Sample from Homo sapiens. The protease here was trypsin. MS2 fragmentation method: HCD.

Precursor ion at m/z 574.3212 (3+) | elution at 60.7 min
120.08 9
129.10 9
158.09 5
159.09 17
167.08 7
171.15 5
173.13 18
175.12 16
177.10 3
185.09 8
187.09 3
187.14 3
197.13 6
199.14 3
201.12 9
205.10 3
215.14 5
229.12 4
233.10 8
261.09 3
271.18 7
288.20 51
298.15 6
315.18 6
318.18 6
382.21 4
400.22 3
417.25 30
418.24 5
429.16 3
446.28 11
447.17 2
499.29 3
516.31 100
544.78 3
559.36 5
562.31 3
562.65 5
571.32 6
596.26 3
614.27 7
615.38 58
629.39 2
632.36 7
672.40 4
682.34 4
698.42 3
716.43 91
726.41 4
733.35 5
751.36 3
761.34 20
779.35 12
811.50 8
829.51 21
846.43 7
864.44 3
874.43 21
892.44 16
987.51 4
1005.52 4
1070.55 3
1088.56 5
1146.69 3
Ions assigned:
516.31: y4
716.43: y6
615.38: y5
288.20: y2
417.25: y3
874.43: b7-H2O
829.51: y7
761.34: b6-H2O
173.13: int. TV-CO
159.09: imm. W
175.12: y1
892.44: b7
779.35: b6
446.28: int. KGFI
201.12: int. TV
120.08: imm. F
233.10: a2
811.50: y7-H2O
271.18: y2-NH3
614.27: b5-H2O
315.18: int. WK
318.18: int. GFI
197.13: int. LT-H2O
158.09: y1-NH3
215.14: int. LT
1088.56: b9-H2O
171.15: int. VV-CO
229.12: int. VE
987.51: b8-H2O
1005.52: b8
751.36: a6
499.29: y4-NH3
1146.69: y10
261.09: b2
864.44: a7
187.14: int. LT-CO
544.78: b9-H2O^2
177.10: int. GF-CO
698.42: y6-H2O
199.14: int. VV
429.16: b3-H2O
400.22: y3-NH3
205.10: int. GF
447.17: b3
Best hit: EMWKGFILTVVELR
ID confidence: firm
Monoisotopic mass: 1719.9382 Da
Error: +2.1 ppm
Measured neutral mass: 1719.942 Da